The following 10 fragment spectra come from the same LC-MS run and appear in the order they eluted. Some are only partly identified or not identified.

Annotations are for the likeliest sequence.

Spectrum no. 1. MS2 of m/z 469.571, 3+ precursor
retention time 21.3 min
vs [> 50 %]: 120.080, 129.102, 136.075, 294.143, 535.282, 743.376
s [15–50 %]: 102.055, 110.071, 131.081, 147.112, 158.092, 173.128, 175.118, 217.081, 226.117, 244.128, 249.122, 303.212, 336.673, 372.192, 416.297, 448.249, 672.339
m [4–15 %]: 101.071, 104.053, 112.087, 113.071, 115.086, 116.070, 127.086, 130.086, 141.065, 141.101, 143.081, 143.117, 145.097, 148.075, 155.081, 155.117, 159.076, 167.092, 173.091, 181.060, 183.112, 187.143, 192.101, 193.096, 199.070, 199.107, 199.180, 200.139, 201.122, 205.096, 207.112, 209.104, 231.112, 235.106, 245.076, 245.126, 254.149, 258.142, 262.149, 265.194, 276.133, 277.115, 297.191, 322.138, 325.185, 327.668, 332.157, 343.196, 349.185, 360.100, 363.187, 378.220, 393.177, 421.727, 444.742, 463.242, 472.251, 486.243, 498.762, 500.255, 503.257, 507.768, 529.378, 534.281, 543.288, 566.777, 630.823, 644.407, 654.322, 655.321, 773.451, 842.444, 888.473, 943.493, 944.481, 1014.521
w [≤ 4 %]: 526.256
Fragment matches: {"175.118": "y1", "262.149": "y2", "349.185": "y3", "448.249": "y4", "535.282": "y5", "672.339": "y6", "336.673": "y6^2", "743.376": "y7", "372.192": "y7^2", "842.444": "y8", "421.727": "y8^2", "943.493": "y9", "472.251": "y9^2", "1014.521": "y10", "507.768": "y10^2", "543.288": "y11^2", "159.076": "b1", "322.138": "b2", "393.177": "b3", "158.092": "y1-17", "245.126": "y2-17", "332.157": "y3-17", "327.668": "y6-18^2", "363.187": "y7-18^2", "463.242": "y9-18^2", "498.762": "y10-18^2", "534.281": "y11-18^2", "131.081": "a1", "294.143": "a2", "115.086": "internal AA-28", "143.081": "internal AA", "145.097": "internal AT-28", "155.081": "internal AT-18", "173.091": "internal AT", "173.128": "internal TV-28", "183.112": "internal TV-18", "201.122": "internal TV", "207.112": "internal YA-28", "209.104": "internal AH", "226.117": "internal AAT-18", "235.106": "internal YA", "244.128": "internal AAT", "343.196": "internal AATV", "110.071": "imm(H)", "112.087": "imm(R-17)", "136.075": "imm(Y)"}
Peptide matches:
  [+57.0215]-TYAATVAHSVSSR (prob. 85%)
Backbone bonds with an ion: 12 of 12 | Species: Phaeodactylum tricornutum

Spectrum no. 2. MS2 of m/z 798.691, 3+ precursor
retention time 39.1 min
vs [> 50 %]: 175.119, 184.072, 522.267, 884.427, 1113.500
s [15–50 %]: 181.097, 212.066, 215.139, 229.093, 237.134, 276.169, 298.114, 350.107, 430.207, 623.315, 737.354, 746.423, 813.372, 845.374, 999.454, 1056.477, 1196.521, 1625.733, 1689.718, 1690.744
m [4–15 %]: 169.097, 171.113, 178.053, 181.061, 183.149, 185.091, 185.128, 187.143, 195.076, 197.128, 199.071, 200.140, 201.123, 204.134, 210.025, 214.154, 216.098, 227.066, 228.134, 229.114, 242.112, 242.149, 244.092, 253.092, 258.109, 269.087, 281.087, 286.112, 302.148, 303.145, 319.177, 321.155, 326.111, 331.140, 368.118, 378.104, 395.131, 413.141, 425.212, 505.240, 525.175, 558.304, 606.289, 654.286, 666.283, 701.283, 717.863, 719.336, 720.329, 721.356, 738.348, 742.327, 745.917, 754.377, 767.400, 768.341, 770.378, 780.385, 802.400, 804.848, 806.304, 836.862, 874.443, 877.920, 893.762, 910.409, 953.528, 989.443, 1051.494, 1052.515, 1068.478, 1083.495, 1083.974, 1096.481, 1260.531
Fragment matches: {"175.119": "y1", "425.212": "y3", "522.267": "y4", "623.315": "y5", "737.354": "y6", "884.427": "y7", "999.454": "y8", "1056.477": "y9", "1113.500": "y10", "1260.531": "y11", "768.341": "y13^2", "1689.718": "y15", "845.374": "y15^2", "1083.495": "y20^2", "229.093": "b2", "286.112": "b3", "802.400": "b8", "430.207": "b9^2", "321.155": "y2-17", "505.240": "y4-17", "606.289": "y5-17", "719.336": "y6-18", "720.329": "y6-17", "1096.481": "y10-17", "1625.733": "y15-64", "813.372": "y15-64^2", "836.862": "y15-17^2", "1051.494": "y20-64^2", "212.066": "b2-17", "269.087": "b3-17", "326.111": "b4-17", "413.141": "b5-17", "989.443": "b10-17", "185.091": "internal PS", "216.098": "internal NT", "276.169": "internal FK", "302.148": "internal PGF"}
Peptide matches:
  [+57.0215]-GNGGSFKPGFQM[+15.9949]GGDFNTPSYR (prob. 70%)

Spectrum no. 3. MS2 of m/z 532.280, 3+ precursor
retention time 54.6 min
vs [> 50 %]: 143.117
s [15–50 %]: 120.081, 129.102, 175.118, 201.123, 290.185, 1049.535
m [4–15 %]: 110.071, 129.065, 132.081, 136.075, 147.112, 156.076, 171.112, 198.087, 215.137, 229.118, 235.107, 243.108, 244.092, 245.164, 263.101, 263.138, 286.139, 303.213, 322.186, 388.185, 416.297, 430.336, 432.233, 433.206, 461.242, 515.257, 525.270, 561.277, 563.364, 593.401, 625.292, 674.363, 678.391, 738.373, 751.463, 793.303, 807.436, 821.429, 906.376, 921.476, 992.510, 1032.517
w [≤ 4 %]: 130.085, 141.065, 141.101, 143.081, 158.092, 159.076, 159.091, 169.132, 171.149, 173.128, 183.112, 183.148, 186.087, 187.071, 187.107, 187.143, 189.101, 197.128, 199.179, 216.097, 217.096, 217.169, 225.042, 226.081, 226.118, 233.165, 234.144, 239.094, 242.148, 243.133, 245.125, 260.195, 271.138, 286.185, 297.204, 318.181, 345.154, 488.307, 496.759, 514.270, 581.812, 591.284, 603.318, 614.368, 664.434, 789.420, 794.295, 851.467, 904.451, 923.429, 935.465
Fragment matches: {"175.118": "y1", "303.213": "y2", "416.297": "y3", "563.364": "y4", "678.391": "y5", "807.436": "y6", "921.476": "y7", "461.242": "y7^2", "992.510": "y8", "496.759": "y8^2", "1049.535": "y9", "525.270": "y9^2", "581.812": "y10^2", "171.112": "b1", "318.181": "b2", "433.206": "b3", "603.318": "b5", "158.092": "y1-17", "286.185": "y2-17", "789.420": "y6-18", "904.451": "y7-17", "1032.517": "y9-17", "143.117": "a1", "290.185": "a2", "129.065": "internal GA", "186.087": "internal AN", "201.123": "internal DL-28", "216.097": "internal NE-28", "226.081": "internal NE-18", "229.118": "internal DL", "235.107": "internal FD-28", "242.148": "internal LGA", "243.108": "internal GAN", "244.092": "internal NE", "263.101": "internal FD", "286.139": "internal DLG", "120.081": "imm(F)"}
Peptide matches:
  [+57.0215]-LFDLGANEDFIKR (prob. 90%)
Backbone bonds with an ion: 12 of 12 | Species: Phaeodactylum tricornutum

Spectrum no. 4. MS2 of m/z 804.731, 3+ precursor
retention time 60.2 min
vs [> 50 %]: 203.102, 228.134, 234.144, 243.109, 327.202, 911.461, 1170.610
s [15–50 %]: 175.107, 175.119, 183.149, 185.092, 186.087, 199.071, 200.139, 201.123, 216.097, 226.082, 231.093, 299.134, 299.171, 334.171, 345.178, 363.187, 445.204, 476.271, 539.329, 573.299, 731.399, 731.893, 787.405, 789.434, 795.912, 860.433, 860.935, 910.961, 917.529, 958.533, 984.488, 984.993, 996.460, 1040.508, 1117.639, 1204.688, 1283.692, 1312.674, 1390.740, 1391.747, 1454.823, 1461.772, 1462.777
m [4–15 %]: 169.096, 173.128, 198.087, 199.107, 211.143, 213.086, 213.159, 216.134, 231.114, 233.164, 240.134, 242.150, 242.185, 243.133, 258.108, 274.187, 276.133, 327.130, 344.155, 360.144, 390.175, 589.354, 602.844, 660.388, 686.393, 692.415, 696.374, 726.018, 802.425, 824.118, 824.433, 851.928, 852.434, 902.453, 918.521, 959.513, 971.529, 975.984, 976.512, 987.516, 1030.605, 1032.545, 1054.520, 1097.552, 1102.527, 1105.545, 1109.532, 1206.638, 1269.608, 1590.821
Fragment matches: {"234.144": "y2", "363.187": "y3", "476.271": "y4", "589.354": "y5", "660.388": "y6", "789.434": "y7", "917.529": "y8", "1030.605": "y9", "1117.639": "y10", "1204.688": "y11", "602.844": "y11^2", "1390.740": "y12", "1461.772": "y13", "731.399": "y13^2", "1590.821": "y14", "795.912": "y14^2", "860.433": "y15^2", "910.961": "y16^2", "984.488": "y17^2", "1105.545": "y19^2", "203.102": "b2", "445.204": "b4", "216.134": "y2-18", "345.178": "y3-18", "787.405": "y14-17^2", "851.928": "y15-17^2", "902.453": "y16-17^2", "975.984": "y17-17^2", "185.092": "b2-18", "299.134": "b3-18", "175.107": "a2", "344.155": "internal TNQ", "390.175": "internal NQF", "852.434": "y15-17^2+i", "860.935": "y15^2+i", "911.461": "y16^2+i", "984.993": "y17^2+i", "1391.747": "y12+i", "1462.777": "y13+i"}
Peptide matches:
  TTNQFTEEAE[+57.0215]SSLKEAILESK (prob. 90%)
Backbone bonds with an ion: 17 of 20 | Species: Phaeodactylum tricornutum

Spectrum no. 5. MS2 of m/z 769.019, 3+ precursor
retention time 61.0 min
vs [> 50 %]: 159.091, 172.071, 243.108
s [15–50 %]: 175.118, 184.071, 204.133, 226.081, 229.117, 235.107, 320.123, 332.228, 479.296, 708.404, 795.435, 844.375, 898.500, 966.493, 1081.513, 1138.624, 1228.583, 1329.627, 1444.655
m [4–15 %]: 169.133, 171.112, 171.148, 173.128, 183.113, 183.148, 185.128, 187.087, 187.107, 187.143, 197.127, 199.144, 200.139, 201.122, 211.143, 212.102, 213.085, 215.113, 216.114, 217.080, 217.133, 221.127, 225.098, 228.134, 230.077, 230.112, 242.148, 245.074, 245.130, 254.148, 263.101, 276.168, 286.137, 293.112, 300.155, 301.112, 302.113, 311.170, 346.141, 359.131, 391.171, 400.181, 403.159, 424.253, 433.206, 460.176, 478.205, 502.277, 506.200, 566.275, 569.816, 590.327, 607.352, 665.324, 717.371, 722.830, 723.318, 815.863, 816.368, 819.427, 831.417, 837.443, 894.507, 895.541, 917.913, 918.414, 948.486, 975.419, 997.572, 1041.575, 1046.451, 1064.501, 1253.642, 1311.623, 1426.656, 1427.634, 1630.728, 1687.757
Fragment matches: {"204.133": "y1", "332.228": "y2", "479.296": "y3", "607.352": "y4", "708.404": "y5", "837.443": "y6", "966.493": "y7", "1081.513": "y8", "1228.583": "y9", "1329.627": "y10", "665.324": "y10^2", "1444.655": "y11", "722.830": "y11^2", "1630.728": "y12", "815.863": "y12^2", "1687.757": "y13", "844.375": "y13^2", "917.913": "y14^2", "975.419": "y15^2", "172.071": "b2", "243.108": "b3", "187.107": "y1-17", "590.327": "y4-17", "819.427": "y6-18", "1311.623": "y10-18", "1426.656": "y11-18", "1427.634": "y11-17", "225.098": "b3-18", "226.081": "b3-17", "215.113": "a3", "185.128": "internal AI", "201.122": "internal ID-28", "212.102": "internal TQ-18", "217.080": "internal DT", "229.117": "internal ID", "230.112": "internal TQ", "235.107": "internal DF-28", "242.148": "internal GAI", "245.074": "internal DE", "263.101": "internal DF", "276.168": "internal FK", "300.155": "internal AID", "302.113": "internal WD", "320.123": "internal DFG", "359.131": "internal GWD", "403.159": "internal WDT", "433.206": "internal IDFG", "506.200": "internal DFGW", "159.091": "imm(W)", "816.368": "y12^2+i", "918.414": "y14^2+i"}
Peptide matches:
  NGAIDFGWDTFDEETQFKK[+57.0215] (prob. 75%)

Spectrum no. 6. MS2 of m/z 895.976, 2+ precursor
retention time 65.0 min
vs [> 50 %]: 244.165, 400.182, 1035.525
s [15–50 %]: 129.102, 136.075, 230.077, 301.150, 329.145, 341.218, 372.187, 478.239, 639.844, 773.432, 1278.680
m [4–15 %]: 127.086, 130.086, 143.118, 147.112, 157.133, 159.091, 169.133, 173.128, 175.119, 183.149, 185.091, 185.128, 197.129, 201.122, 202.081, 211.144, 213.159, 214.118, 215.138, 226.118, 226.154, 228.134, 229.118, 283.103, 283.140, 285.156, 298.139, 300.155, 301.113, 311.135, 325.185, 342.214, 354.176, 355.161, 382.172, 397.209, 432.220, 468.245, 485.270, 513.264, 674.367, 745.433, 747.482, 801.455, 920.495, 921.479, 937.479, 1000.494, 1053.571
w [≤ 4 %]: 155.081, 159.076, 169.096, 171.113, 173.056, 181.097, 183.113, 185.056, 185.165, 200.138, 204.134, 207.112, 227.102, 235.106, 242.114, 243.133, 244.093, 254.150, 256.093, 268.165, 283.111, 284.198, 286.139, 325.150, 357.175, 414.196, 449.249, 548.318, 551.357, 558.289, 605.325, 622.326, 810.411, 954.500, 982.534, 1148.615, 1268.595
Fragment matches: {"147.112": "y1", "244.165": "y2", "605.325": "y5", "801.455": "y7", "954.500": "y8", "1053.571": "y9", "1278.680": "y11", "639.844": "y11^2", "173.056": "b2", "230.077": "b3", "329.145": "b4", "400.182": "b5", "513.264": "b6", "129.102": "y1-18", "130.086": "y1-17", "226.154": "y2-18", "937.479": "y8-17", "311.135": "b4-18", "382.172": "b5-18", "202.081": "a3", "301.150": "a4", "372.187": "a5", "485.270": "a6", "214.118": "internal GGV", "228.134": "internal GVA", "284.198": "internal VAI", "285.156": "internal GGVA", "325.185": "internal PQV", "341.218": "internal GVAI", "449.249": "internal VH[+15.9949]PV", "478.239": "internal PQVH[+15.9949]", "558.289": "internal PVVFD"}
Peptide matches:
  DGGVAIPQVH[+15.9949]PVVFDPK (prob. 70%)

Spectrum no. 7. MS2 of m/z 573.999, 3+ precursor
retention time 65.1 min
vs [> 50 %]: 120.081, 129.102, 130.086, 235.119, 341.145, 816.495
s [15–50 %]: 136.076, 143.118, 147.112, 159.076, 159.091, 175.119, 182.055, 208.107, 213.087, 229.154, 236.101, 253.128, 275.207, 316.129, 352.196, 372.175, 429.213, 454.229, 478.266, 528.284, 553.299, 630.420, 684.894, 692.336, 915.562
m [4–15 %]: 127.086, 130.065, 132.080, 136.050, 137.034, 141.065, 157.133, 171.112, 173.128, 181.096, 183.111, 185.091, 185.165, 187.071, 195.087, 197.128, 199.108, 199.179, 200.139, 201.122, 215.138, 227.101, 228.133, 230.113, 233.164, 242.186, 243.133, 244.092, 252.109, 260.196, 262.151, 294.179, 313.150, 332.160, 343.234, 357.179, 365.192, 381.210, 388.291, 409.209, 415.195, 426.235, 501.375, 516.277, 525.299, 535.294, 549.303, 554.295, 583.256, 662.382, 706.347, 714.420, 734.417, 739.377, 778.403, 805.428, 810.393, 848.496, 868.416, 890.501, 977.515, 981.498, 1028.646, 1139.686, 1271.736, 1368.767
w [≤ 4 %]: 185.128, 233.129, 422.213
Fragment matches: {"147.112": "y1", "275.207": "y2", "388.291": "y3", "501.375": "y4", "630.420": "y5", "816.495": "y6", "915.562": "y7", "1028.646": "y8", "1271.736": "y10", "1368.767": "y11", "684.894": "y11^2", "253.128": "b2", "352.196": "b3", "692.336": "b6", "129.102": "y1-18", "130.086": "y1-17", "1139.686": "y9-17", "235.119": "b2-18", "341.145": "internal PDQ", "415.195": "internal VWE", "429.213": "internal WEL", "454.229": "internal PDQL", "553.299": "internal PDQLV", "739.377": "internal PDQLVW", "159.091": "imm(W)"}
Peptide matches:
  VH[+15.9949]VPDQLVWELIKK (prob. 75%)

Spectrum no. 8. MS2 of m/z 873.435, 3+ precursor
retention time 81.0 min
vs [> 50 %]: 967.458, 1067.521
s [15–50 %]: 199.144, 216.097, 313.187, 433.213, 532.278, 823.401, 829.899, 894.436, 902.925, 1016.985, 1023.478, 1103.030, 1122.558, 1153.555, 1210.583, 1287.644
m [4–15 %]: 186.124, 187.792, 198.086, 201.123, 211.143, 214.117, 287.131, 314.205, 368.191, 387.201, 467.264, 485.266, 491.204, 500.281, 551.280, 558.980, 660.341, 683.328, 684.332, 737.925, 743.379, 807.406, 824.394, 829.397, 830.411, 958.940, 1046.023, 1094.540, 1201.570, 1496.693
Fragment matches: nothing assigned
Peptide matches: no reliable match

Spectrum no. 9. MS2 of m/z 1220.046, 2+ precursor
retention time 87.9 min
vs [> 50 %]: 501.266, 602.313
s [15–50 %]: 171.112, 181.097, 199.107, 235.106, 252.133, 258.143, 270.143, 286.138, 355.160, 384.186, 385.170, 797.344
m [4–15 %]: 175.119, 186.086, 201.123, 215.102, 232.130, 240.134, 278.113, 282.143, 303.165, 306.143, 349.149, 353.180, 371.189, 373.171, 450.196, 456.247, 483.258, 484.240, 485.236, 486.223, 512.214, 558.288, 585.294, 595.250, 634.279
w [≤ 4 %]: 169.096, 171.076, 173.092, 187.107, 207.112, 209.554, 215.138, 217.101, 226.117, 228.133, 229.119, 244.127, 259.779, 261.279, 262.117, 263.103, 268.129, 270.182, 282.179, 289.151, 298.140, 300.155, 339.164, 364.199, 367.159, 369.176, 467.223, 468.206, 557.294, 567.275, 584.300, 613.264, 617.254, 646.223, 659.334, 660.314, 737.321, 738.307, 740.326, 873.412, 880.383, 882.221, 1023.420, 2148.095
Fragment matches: {"232.130": "y2", "303.165": "y3", "501.266": "y5", "602.313": "y6", "286.138": "b2", "373.171": "b3", "634.279": "b5", "797.344": "b6", "215.102": "y2-17", "483.258": "y5-18", "484.240": "y5-17", "584.300": "y6-18", "268.129": "b2-18", "355.160": "b3-18", "617.254": "b5-17", "880.383": "b7-18", "258.143": "a2", "169.096": "internal SV-18", "171.112": "internal TP-28", "173.092": "internal TA", "181.097": "internal TP-18", "186.086": "internal AN", "187.107": "internal SV", "199.107": "internal TP", "201.123": "internal IS", "207.112": "internal SF-28", "235.106": "internal SF", "252.133": "internal PTA-18", "262.117": "internal FN", "263.103": "internal DF", "270.143": "internal PTA", "278.113": "internal NY", "282.143": "internal TPT-18", "300.155": "internal TPT", "349.149": "internal SFN", "371.189": "internal TPTA", "384.186": "internal PTAN", "512.214": "internal SFNY"}
Peptide matches:
  [+57.0215]-DISFNYTSTDTSDFSVTPTANV (prob. 35%)

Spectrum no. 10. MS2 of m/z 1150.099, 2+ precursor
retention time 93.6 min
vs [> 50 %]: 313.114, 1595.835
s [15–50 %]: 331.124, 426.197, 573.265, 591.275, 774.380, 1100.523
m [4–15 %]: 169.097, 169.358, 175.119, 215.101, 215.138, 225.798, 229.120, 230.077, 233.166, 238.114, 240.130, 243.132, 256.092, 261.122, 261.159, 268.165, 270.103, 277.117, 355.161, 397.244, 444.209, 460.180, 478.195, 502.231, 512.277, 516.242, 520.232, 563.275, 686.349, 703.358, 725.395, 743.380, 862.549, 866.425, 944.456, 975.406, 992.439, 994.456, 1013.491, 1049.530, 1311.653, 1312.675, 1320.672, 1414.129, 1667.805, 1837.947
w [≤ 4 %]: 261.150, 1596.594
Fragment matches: {"703.358": "y7", "866.425": "y8", "1013.491": "y9", "1100.523": "y10", "1312.675": "y12", "1595.835": "y15", "230.077": "b2", "331.124": "b3", "444.209": "b4", "591.275": "b5", "313.114": "b3-18", "426.197": "b4-18", "573.265": "b5-18", "686.349": "b6-18", "215.138": "internal TI", "229.120": "internal LD", "233.166": "internal IF-28", "261.159": "internal IF", "397.244": "internal IPSV"}
Peptide matches:
  [+57.0215]-GDTIFIPSVLVSFYGAALDEK (prob. 40%)
  GD[+57.0215]TIFIPSVLVSFYGAALDEK (prob. 35%)
The site of the modification is ambiguous.

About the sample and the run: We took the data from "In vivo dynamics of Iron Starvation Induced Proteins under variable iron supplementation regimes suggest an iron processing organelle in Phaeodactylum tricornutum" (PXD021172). The sample was taken from Phaeodactylum tricornutum. The sample: material: cells. Proteolytic enzyme: trypsin. The measurements were made on Q Exactive Plus.